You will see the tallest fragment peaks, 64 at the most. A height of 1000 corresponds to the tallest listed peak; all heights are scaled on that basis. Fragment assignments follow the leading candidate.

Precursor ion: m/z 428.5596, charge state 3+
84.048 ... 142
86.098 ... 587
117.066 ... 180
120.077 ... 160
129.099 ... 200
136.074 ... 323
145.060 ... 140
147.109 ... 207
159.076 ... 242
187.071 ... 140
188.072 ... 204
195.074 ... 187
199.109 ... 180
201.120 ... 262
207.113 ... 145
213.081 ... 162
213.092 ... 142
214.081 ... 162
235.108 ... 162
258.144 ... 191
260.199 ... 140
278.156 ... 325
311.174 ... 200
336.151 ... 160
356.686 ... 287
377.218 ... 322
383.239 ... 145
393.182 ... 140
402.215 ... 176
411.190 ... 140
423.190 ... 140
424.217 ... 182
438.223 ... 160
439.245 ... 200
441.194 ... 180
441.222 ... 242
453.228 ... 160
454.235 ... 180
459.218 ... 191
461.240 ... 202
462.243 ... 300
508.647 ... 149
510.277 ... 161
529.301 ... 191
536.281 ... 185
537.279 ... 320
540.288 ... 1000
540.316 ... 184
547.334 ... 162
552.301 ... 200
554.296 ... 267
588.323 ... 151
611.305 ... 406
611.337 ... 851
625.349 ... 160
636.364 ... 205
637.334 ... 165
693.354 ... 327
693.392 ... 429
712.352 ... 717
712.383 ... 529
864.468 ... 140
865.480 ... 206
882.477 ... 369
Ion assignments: 86.098: immonium L/I, 117.066: a2, 136.074: immonium Y, 145.060: b2, 214.081: b3-H2O, 258.144: SAV internal, 278.156: y2, 356.686: y6^2+, 377.218: y3, 459.218: b6, 540.288: y4, 554.296: b7-H2O, 712.383: y6, 864.468: y8-H2O, 882.477: y8
Possible sequences: {"GSSAVGLTAYVMK": "99%"}
Modified residues: none | Molecular formula: C56H94N14O18S | Monoisotopic mass: 1282.6591 Da | Precursor mass error: -1.7 ppm | Matched intensity: 32% | Backbone bonds with an ion: 7 of 12 | Taxon: Homo sapiens | Order not shown by the fragments: G1-S2, S3-V5, T8-A9, M12-K13

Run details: Derived from Homo sapiens. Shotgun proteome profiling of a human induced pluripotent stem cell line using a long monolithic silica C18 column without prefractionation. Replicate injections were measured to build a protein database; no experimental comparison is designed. Digest: trypsin. Data were collected on TripleTOF 5600.